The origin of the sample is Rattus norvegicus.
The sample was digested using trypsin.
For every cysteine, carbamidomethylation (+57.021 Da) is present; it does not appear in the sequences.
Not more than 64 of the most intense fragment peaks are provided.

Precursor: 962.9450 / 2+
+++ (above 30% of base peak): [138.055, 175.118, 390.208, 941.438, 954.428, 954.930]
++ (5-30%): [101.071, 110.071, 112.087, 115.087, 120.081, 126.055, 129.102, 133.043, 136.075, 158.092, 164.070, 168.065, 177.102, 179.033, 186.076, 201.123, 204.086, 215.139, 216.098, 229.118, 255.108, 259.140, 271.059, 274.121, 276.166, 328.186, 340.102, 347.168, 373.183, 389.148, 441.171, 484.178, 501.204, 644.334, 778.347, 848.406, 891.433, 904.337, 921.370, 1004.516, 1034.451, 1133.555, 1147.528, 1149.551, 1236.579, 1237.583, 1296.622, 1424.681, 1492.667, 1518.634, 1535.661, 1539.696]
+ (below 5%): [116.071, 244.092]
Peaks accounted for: y_1 +R 175.12; y_2 +T 276.17; y_3 +N 390.21; y_6 +CLD 778.35; y_7 +L 891.43; y_8 +L 1004.52; y_9 +E 1133.56; y_10 +Y 1296.62; y_11 +Q 1424.68; y_12 +D 1539.70; y_13(2+) +R 848.41; b_4 501.20; b_7 +QYE 921.37; b_8 +L 1034.45; b_9 +L 1147.53; b_12 +CLD 1535.66; y_1-NH3 158.09; y_2-NH3 259.14; y_3-NH3 373.18; b_4-NH3 484.18; b_7-NH3 904.34; prec-NH3(2+) 954.43; int(LD-CO) 201.12; int(NT) 216.10; int(LD) 229.12; int(DQ) 244.09; int(LC) 274.12; int(CLD) 389.15; imm(Q) 101.07; imm(R-NH3) 112.09; imm(C(cam)) 133.04; imm(Y) 136.08; prec-NH3(2+) 13C 954.93
Sequence: [Carbamyl]-ADRDQYELLCLDNTR [85%] or something unlisted [15%]
Elemental formula: C78H125N25O30S | Calculated mass: 1923.8745 Da | Error: +0.5 ppm | Observed mass: 1923.875 Da | Order not fixed by the main ion series: A1-D2, C10-D12